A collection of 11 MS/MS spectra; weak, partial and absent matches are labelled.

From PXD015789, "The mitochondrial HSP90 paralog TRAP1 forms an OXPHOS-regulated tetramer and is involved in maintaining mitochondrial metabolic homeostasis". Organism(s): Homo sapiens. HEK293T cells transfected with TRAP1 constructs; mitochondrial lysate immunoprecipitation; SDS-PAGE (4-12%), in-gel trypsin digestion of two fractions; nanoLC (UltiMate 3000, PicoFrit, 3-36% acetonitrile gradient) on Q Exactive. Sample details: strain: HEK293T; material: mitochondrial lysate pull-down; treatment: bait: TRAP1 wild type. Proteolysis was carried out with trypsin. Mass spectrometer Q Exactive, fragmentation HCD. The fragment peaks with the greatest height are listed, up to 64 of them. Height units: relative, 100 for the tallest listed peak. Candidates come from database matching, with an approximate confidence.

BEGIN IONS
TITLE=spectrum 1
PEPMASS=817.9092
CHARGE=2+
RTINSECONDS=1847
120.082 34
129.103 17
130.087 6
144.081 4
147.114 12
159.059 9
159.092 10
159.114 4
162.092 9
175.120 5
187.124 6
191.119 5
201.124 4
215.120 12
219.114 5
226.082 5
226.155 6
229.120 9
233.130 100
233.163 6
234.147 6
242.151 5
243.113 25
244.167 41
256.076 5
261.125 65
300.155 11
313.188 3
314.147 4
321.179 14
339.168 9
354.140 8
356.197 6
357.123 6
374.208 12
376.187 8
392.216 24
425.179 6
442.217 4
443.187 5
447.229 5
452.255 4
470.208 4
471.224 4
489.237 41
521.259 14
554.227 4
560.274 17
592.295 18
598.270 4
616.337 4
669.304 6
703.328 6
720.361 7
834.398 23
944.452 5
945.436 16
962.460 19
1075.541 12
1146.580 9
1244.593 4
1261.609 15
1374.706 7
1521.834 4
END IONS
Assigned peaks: 147.11 y1 | 234.15 y2 | 321.18 y3 | 392.22 y4 | 521.26 y5 | 592.30 y6 | 720.36 y7 | 834.40 y8 | 962.46 y9 | 1075.54 y10 | 1146.58 y11 | 1261.61 y12 | 261.13 b2 | 374.21 b3 | 489.24 b4 | 560.27 b5 | 129.10 y1-H2O | 130.09 y1-NH3 | 703.33 y7-NH3 | 944.45 y9-H2O | 945.44 y9-NH3 | 1244.59 y12-NH3 | 243.11 b2-H2O | 356.20 b3-H2O | 471.22 b4-H2O | 233.13 a2 | 201.12 internal LD-CO | 229.12 internal LD | 242.15 internal LQ | 300.16 internal LDA | 313.19 internal ALQ | 314.15 internal NQA | 376.19 internal FLD | 443.19 internal NQAE | 447.23 internal FLDA | 120.08 immonium F
Suggested sequence: (+42.01)-AFLDALQNQAEASSK [highly likely]
PTMs: acetylation on the N-terminus; Theoretical neutral mass: 1633.7948 Da; Mass error: +5.6 ppm; Explained intensity: 74%; Precursor neutral mass: 1633.804 Da

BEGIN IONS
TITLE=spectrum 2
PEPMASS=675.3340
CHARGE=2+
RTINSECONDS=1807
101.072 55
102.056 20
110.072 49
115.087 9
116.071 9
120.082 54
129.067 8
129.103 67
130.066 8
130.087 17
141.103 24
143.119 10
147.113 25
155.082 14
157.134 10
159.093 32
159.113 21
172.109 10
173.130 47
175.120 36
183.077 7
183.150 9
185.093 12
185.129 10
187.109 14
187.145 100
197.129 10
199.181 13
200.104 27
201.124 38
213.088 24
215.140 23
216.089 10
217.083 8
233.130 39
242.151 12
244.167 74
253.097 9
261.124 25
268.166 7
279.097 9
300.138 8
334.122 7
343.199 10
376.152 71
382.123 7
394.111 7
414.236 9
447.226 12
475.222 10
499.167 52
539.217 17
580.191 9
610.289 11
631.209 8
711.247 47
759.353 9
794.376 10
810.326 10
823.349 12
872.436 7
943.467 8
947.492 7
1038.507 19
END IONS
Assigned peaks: 147.11 y1 | 244.17 y2 | 823.35 y6 | 215.14 b2 | 343.20 b3 | 414.24 b4 | 129.10 y1-H2O | 130.09 y1-NH3 | 759.35 y6-CH4SO | 872.44 y7-CH4SO | 197.13 b2-H2O | 187.15 a2 | 394.11 internal M(+15.99)MD | 580.19 internal WM(+15.99)MD | 101.07 immonium Q | 159.09 immonium W
Suggested sequence: TLQAIWM(+15.99)MDPK [about even]; alternatively TLQAIWMM(+15.99)DPK [about even]
Localization is not certain.
Precursor neutral mass: 1348.653 Da

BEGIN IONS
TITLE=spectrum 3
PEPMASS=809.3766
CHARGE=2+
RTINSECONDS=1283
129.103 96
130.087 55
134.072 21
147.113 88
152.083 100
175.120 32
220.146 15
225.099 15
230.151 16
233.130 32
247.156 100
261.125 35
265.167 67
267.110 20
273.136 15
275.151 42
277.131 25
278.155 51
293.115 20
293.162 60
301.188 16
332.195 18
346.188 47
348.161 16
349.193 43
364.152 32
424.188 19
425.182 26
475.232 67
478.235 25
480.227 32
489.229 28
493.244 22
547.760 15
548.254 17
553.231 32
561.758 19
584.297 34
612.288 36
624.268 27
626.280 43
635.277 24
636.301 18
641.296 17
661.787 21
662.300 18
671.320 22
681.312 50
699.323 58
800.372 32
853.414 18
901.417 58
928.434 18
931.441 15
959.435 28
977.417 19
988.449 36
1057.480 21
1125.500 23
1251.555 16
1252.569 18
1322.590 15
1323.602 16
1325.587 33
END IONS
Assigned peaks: 147.11 y1 | 278.16 y2 | 349.19 y3 | 478.24 y4 | 641.30 y5 | 901.42 y7 | 988.45 y8 | 1125.50 y9 | 1325.59 y11 | 293.16 b2 | 493.24 b4 | 489.23 b8++ | 635.28 b10++ | 129.10 y1-H2O | 130.09 y1-NH3 | 261.13 y2-NH3 | 624.27 y5-NH3 | 275.15 b2-H2O | 346.19 b3-H2O | 475.23 b4-H2O | 612.29 b5-H2O | 699.32 b6-H2O | 959.44 b8-H2O | 480.23 b8-H2O++ | 561.76 b9-H2O++ | 1251.56 b10-H2O | 626.28 b10-H2O++ | 1322.59 b11-H2O | 152.08 a1 | 265.17 a2 | 800.37 prec-H2O++ | 225.10 internal HS | 267.11 internal EH | 293.12 internal YE | 364.15 internal YEA | 424.19 internal PYY | 425.18 internal AEHS | 553.23 internal PYYE | 1252.57 b10-H2O isotope | 1323.60 b11-H2O isotope
Suggested sequence: (+42.01)-HLAEHSPYYEAMK [highly likely]
PTMs: acetylation on the N-terminus; Theoretical neutral mass: 1616.7293 Da; Mass error: +5.8 ppm; Explained intensity: 72%; Precursor neutral mass: 1616.739 Da

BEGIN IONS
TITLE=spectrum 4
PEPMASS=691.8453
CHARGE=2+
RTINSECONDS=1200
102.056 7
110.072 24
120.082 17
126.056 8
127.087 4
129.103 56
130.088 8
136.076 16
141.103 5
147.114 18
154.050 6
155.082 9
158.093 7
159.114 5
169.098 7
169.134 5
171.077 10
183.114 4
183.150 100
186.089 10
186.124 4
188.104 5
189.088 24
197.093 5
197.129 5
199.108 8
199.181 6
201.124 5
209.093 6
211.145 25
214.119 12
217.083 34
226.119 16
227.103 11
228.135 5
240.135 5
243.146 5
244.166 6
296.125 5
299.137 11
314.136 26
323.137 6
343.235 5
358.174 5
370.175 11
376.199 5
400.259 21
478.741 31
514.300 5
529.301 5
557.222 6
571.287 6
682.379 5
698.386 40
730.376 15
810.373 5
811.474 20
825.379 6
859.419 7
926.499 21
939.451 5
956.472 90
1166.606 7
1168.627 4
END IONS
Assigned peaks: no ion series assigned
Suggested sequence: none found
Precursor neutral mass: 1381.676 Da

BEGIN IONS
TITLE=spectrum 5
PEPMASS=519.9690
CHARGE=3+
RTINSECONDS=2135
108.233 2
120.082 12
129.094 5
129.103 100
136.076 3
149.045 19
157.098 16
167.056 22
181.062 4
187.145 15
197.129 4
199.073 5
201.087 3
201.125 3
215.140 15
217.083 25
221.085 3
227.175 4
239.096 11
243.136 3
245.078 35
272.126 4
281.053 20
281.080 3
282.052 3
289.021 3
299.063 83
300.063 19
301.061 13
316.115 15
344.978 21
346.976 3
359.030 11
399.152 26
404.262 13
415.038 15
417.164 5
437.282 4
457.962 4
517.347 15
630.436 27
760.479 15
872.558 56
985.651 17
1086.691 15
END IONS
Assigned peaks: no ion series assigned
Suggested sequence: unassigned
Precursor neutral mass: 1556.885 Da

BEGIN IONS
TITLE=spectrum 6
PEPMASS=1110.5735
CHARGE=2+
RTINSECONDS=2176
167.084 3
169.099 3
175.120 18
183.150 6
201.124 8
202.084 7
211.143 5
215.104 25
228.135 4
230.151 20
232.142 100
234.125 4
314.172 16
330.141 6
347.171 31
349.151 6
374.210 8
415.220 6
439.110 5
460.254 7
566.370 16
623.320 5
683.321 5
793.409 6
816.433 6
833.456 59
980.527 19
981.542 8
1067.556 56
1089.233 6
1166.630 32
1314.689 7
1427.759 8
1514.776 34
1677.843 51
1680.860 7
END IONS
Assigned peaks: 175.12 y1 | 232.14 y2 | 347.17 y3 | 460.25 y4 | 623.32 y5 | 833.46 y7 | 980.53 y8 | 1067.56 y9 | 1166.63 y10 | 1427.76 y12 | 1514.78 y13 | 1677.84 y14 | 215.10 b2 | 314.17 b3 | 415.22 b4 | 793.41 b7 | 330.14 y3-NH3 | 816.43 y7-NH3 | 183.15 internal PL-CO | 201.12 internal VT | 202.08 internal SN | 211.14 internal PL | 230.15 internal TK | 349.15 internal SNF | 374.21 internal PLY
Suggested sequence: DVVTKYSNFVSFPLYLN(+0.98)GR [almost certain]
PTMs: deamidation on N17; Theoretical neutral mass: 2219.1263 Da; Mass error: +2.8 ppm; Explained intensity: 89%; Precursor neutral mass: 2219.132 Da

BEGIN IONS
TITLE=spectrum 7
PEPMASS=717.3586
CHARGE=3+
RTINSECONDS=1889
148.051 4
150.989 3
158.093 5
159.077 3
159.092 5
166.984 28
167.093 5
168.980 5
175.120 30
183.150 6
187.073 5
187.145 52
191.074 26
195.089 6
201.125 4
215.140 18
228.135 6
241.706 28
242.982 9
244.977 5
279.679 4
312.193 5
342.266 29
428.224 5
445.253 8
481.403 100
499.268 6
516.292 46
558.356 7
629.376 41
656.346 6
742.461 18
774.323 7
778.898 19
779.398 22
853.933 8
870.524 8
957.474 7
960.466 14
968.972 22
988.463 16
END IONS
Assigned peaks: 175.12 y1 | 445.25 y3 | 516.29 y4 | 629.38 y5 | 742.46 y6 | 870.52 y7 | 853.93 y13++ | 215.14 b2 | 988.46 b8 | 158.09 y1-NH3 | 428.22 y3-NH3 | 499.27 y4-NH3 | 187.15 a2 | 960.47 a8 | 228.14 internal LN
Suggested sequence: TLNDMRQEYEQLIAK(+27.99)NR [highly likely]
PTMs: formylation on K15; Theoretical neutral mass: 2149.0586 Da; Mass error: -2.2 ppm; Explained intensity: 43%; Precursor neutral mass: 2149.054 Da

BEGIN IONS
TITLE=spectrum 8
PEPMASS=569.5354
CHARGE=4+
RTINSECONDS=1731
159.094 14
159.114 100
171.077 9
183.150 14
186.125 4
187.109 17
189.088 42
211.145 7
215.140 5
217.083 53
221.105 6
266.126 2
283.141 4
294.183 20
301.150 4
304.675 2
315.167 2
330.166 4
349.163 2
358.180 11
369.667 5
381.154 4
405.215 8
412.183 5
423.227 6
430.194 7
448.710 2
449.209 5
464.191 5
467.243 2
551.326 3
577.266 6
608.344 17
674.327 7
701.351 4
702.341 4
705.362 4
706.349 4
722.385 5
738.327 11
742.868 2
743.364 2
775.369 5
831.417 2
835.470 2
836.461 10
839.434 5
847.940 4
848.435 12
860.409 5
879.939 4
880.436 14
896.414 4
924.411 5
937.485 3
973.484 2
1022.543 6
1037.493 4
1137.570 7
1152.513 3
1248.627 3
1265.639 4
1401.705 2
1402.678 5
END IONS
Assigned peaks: 294.18 y2 | 423.23 y3 | 551.33 y4 | 608.34 y5 | 304.68 y5++ | 836.46 y7 | 1022.54 y8 | 1137.57 y9 | 1265.64 y10 | 1402.68 y11 | 775.37 y12++ | 880.44 y14++ | 187.11 b2 | 405.22 y3-H2O | 705.36 y6-H2O | 706.35 y6-NH3 | 743.36 y12-CH4SO++ | 848.44 y14-CH4SO++ | 159.11 a2 | 183.15 internal LP-CO | 186.13 internal GK | 189.09 internal SE-CO | 211.15 internal LP | 217.08 internal SE | 266.13 internal HQ | 315.17 internal GKE | 381.15 internal HQD | 738.33 internal PIM(+15.99)HQD | 159.09 immonium W
Suggested sequence: SVSELPIM(+15.99)HQDWLN(+0.98)GKEFK [highly likely]; alternatively SVSELPIM(+15.99)HQDWLNGKEFK at M+1 [less likely]
PTMs: oxidation on M8 and deamidation on N14; Theoretical neutral mass: 2274.0991 Da; Mass error: +5.9 ppm; Explained intensity: 72%; Precursor neutral mass: 2274.112 Da

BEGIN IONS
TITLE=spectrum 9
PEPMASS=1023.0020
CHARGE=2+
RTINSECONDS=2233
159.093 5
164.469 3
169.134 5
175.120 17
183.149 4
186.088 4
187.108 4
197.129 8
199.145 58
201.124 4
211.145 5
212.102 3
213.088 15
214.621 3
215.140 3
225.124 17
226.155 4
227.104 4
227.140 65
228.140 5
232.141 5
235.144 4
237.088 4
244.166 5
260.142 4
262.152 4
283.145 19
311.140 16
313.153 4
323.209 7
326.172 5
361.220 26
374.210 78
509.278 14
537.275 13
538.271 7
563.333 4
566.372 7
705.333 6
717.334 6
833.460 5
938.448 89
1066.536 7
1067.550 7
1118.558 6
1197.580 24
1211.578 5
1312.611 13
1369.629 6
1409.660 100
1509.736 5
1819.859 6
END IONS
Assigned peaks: 175.12 y1 | 262.15 y2 | 361.22 y3 | 938.45 y8 | 1066.54 y9 | 1197.58 y10 | 1312.61 y11 | 1409.66 y12 | 705.33 y12++ | 227.14 b2 | 374.21 b3 | 537.28 b4 | 199.15 a2 | 509.28 a4 | 169.13 internal VP-CO | 187.11 internal VS | 197.13 internal VP | 213.09 internal PD | 226.16 internal KP | 260.14 internal MK | 283.15 internal FY-CO | 311.14 internal FY | 228.14 b2 isotope
Suggested sequence: (+26.02)-SIFYVPDMKPSMFDVSR [highly likely]
PTMs: an acetaldehyde adduct on the N-terminus; Theoretical neutral mass: 2043.9798 Da; Mass error: +4.7 ppm; Explained intensity: 79%; Precursor neutral mass: 2043.989 Da

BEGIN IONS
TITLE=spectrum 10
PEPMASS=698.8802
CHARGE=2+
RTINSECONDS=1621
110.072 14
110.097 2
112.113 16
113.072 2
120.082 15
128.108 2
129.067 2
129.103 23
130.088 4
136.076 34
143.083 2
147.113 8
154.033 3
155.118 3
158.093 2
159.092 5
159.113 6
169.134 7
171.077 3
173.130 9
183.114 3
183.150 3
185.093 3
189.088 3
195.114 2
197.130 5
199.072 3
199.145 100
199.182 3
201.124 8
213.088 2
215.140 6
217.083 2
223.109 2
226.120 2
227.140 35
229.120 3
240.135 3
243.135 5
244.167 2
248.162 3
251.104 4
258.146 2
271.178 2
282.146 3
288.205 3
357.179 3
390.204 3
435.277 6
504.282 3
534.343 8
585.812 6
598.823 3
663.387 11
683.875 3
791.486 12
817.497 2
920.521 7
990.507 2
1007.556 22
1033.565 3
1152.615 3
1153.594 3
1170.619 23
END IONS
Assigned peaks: 288.21 y2 | 435.28 y3 | 534.34 y4 | 663.39 y5 | 791.49 y6 | 920.52 y7 | 1007.56 y8 | 504.28 y8++ | 1170.62 y9 | 585.81 y9++ | 227.14 b2 | 390.20 b3 | 158.09 y1-NH3 | 271.18 y2-NH3 | 1152.62 y9-H2O | 1153.59 y9-NH3 | 199.15 a2 | 189.09 internal SE-CO | 199.07 internal SE-H2O | 201.12 internal EV-CO | 217.08 internal SE | 223.11 internal YS-CO | 229.12 internal EV | 240.14 internal EK-H2O | 251.10 internal YS | 258.15 internal EK | 120.08 immonium F | 136.08 immonium Y
Suggested sequence: (+26.02)-SLYSEKEVFIR [about even]
Precursor neutral mass: 1395.746 Da

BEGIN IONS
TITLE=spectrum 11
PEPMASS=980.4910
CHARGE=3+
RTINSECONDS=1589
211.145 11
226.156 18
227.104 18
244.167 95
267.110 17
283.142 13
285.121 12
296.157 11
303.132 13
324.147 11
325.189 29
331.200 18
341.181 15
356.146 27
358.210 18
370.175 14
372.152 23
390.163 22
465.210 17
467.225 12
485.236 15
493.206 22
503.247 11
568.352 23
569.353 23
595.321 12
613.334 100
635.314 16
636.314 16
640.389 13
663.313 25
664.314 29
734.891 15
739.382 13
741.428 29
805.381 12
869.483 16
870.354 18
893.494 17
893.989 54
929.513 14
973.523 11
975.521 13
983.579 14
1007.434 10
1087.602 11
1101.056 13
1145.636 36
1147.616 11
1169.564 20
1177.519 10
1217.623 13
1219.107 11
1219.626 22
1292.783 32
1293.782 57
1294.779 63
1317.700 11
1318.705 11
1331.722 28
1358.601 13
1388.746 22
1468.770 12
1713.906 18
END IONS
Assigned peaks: 244.17 y2 | 331.20 y3 | 358.21 y7++ | 1101.06 y19++ | 1169.56 y20++ | 1219.11 y21++ | 303.13 b3 | 390.16 b4 | 503.25 b5 | 739.38 b7 | 226.16 y2-H2O | 285.12 b3-H2O | 372.15 b4-H2O | 485.24 b5-H2O | 1358.60 b13-NH3 | 370.18 internal GQSP
Suggested sequence: SSQSLVHSNGNTYLNW(+31.99)YLQKAGQSPK [less likely]
Precursor neutral mass: 2938.451 Da